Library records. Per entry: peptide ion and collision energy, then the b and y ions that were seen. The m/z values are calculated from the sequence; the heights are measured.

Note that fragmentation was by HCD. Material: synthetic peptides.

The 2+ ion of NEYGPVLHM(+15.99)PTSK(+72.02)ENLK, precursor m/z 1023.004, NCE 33
147.113 486 [y1]
244.093 924 [b2]
260.197 324 [y2]
374.240 320 [y3]
407.156 340 [b3]
464.178 168 [b4]
503.282 123 [y4]
660.299 202 [b6]
703.398 140 [y5]
791.419 113 [y13++]
891.478 149 [y7]
910.442 210 [b8]
988.531 1000 [y8]
1135.566 150 [y9]
1272.625 139 [y10]

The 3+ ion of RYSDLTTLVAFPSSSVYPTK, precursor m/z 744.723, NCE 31
147.113 241 [y1]
173.110 9 [y3++]
304.176 43 [y5++]
345.213 572 [y3]
368.685 7 [b6++]
391.208 26 [y7++]
407.204 3 [b3]
419.209 71 [b7++]
475.751 59 [b8++]
483.251 274 [y9++]
508.277 450 [y4]
522.231 206 [b4]
525.285 169 [b9++]
556.785 31 [y10++]
560.803 14 [b10++]
592.303 5 [y11++]
607.345 42 [y5]
635.315 62 [b5]
694.377 21 [y6]
698.380 30 [y13++]
736.362 109 [b6]
781.409 170 [y7]
837.410 441 [b7]
868.441 275 [y8]
913.483 8 [y17++]
950.494 721 [b8]
965.494 1000 [y9]
1038.530 21 [y19++]
1049.563 179 [b9]
1112.562 358 [y10]
1120.600 479 [b10]
1183.599 230 [y11]
1267.668 96 [b11]
1282.668 69 [y12]

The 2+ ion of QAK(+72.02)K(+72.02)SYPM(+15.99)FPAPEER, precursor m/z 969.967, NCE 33
175.119 746 [y1]
200.103 401 [b2]
304.162 214 [y2]
400.219 490 [b3]
530.257 432 [y4]
600.335 117 [b4]
601.294 122 [y5]
698.347 657 [y6]
845.415 272 [y7]
1089.503 1000 [y9]
1252.567 178 [y10]
1339.599 403 [y11]
1539.715 215 [y12]

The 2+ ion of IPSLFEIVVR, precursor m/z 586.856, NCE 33
175.119 180 [y1]
211.144 132 [b2]
274.187 49 [y2]
298.176 255 [b3]
373.256 87 [y3]
486.340 227 [y4]
530.313 476 [y9++]
615.382 386 [y5]
687.371 53 [b6]
762.451 737 [y6]
875.535 476 [y7]
962.567 1000 [y8]
1059.620 346 [y9]

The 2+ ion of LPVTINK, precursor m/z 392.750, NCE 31
147.113 271 [y1]
211.144 88 [b2]
238.147 4 [y4++]
261.156 150 [y2]
287.682 17 [y5++]
310.213 7 [b3]
336.208 1000 [y6++]
374.240 111 [y3]
411.260 31 [b4]
475.287 378 [y4]
524.344 4 [b5]
574.356 263 [y5]
671.409 387 [y6]

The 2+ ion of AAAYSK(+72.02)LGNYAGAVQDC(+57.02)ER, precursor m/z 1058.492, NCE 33
143.081 446 [b2]
175.119 766 [y1]
214.119 1000 [b3]
304.162 237 [y2]
377.182 267 [b4]
664.330 246 [b6]
777.414 139 [b7]
834.436 82 [b8]
934.405 471 [y8]
1111.542 176 [b10]
1182.579 81 [b11]
1339.570 699 [y12]
1652.792 333 [b16]

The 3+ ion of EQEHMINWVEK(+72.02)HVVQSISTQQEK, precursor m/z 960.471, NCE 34
147.113 261 [y1]
258.108 253 [b2]
276.155 217 [y2]
404.214 195 [y3]
524.210 353 [b4]
532.273 97 [y4]
633.320 243 [y5]
655.250 343 [b5]
720.352 820 [y6]
768.334 342 [b6]
792.423 139 [y13++]
817.375 226 [b12++]
833.436 243 [y7]
866.909 197 [b13++]
882.377 176 [b7]
916.443 137 [b14++]
920.468 501 [y8]
980.473 191 [b15++]
1048.527 375 [y9]
1056.540 139 [y17++]
1068.457 263 [b8]
1113.082 109 [y18++]
1147.595 1000 [y10]
1167.525 265 [b9]
1246.664 498 [y11]
1296.568 333 [b10]
1383.723 279 [y12]
1496.684 339 [b11]
1712.881 127 [y14]

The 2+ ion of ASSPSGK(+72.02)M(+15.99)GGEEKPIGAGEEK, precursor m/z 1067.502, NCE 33
147.113 115 [y1]
159.076 27 [b2]
276.155 152 [y2]
462.219 316 [y4]
533.257 133 [y5]
590.278 625 [y6]
687.331 62 [b7]
703.362 74 [y7]
800.415 1000 [y8]
852.909 77 [y16++]
896.425 52 [y17++]
928.510 203 [y9]
944.951 235 [y18++]
988.467 57 [y19++]
1057.552 125 [y10]
1243.616 107 [y12]
1300.638 313 [y13]
1447.673 113 [y14]